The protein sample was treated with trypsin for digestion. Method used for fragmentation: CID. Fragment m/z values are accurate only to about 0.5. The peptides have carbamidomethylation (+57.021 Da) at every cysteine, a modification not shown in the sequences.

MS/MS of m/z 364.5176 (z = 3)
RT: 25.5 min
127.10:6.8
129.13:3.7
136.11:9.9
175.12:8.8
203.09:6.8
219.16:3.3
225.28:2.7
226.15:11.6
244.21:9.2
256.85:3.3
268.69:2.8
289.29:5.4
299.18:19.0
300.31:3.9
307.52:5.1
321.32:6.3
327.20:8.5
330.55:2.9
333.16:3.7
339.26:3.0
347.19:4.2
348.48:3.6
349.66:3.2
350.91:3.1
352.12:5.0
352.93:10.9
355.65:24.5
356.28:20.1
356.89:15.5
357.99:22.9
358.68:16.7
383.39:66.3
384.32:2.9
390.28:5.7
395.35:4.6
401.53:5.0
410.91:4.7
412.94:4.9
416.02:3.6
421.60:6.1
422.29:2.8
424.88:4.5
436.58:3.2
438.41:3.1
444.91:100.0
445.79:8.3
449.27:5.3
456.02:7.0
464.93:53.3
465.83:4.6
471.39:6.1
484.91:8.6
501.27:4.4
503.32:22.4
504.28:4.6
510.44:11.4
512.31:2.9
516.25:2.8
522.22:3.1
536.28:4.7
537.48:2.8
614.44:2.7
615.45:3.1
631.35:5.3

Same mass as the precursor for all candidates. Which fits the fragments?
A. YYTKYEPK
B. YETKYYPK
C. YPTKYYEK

Choice A (YYTKYEPK). For the b and y ions, the match counts are 8 for A, 5 for B and 3 for C.

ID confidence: highly likely
Labelled peaks:
y2: 244.21
y4: 536.28
y6^2+: 383.39
y7^2+: 464.93
b2: 327.20
y2-H2O: 226.15
y3-NH3: 356.28
a2: 299.18
parent-H2O^3+: 358.68
immonium Y: 136.11